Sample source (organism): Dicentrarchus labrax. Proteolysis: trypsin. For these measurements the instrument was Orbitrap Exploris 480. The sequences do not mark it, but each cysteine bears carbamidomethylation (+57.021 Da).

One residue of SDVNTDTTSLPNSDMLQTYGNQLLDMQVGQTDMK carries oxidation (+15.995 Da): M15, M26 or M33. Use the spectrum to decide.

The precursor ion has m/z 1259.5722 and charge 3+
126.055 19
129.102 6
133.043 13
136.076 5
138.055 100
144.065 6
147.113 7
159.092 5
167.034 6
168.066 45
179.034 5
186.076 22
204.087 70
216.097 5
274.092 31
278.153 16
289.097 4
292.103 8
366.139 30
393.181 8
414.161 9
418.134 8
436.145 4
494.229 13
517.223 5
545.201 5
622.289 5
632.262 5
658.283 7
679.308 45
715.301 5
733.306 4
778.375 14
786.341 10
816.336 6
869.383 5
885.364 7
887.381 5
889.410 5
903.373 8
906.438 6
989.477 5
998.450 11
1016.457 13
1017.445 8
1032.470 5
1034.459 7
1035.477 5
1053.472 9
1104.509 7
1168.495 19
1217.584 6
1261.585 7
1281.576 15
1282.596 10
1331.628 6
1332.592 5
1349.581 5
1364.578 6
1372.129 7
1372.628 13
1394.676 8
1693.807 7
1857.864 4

Checked against y2+ at 278.153, y6+ at 679.308 and y7+ at 778.375: M26 fits, no fit for M33. Agreement with y9+ at 1053.472, y10+ at 1168.495 and y11+ at 1281.576 is found for M26 but not for M15. With the modification at M26, the peptide reads SDVNTDTTSLPNSDMLQTYGNQLLDM(ox)QVGQTDMK.

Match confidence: 0.99
Labelled peaks: 129.102 = y1-H2O+ | 136.076 = imm(Y) | 147.113 = y1+ | 278.153 = y2+ | 393.181 = y3+ | 414.161 = PNSD internal | 494.229 = y4+ | 517.223 = b5+ | 545.201 = PNSDM internal | 622.289 = y5+ | 632.262 = b6+ | 658.283 = PNSDML internal | 679.308 = y6+ | 715.301 = b7-H2O+ | 733.306 = b7+ | 778.375 = y7+ | 816.336 = b8-H2O+ | 889.410 = y8-NH3+ | 903.373 = b9-H2O+ | 906.438 = y8+ | 989.477 = y9-CH4SO+ | 1016.457 = b10-H2O+ | 1017.445 = b10-NH3+ | 1034.459 = b10+ | 1035.477 = y9-H2O+ | 1053.472 = y9+ | 1168.495 = y10+ | 1217.584 = y11-CH4SO+ | 1281.576 = y11+ | 1332.592 = b13+ | 1372.129 = y24++ | 1372.628 = y24++ M+1 | 1394.676 = y12+ | 1693.807 = y15+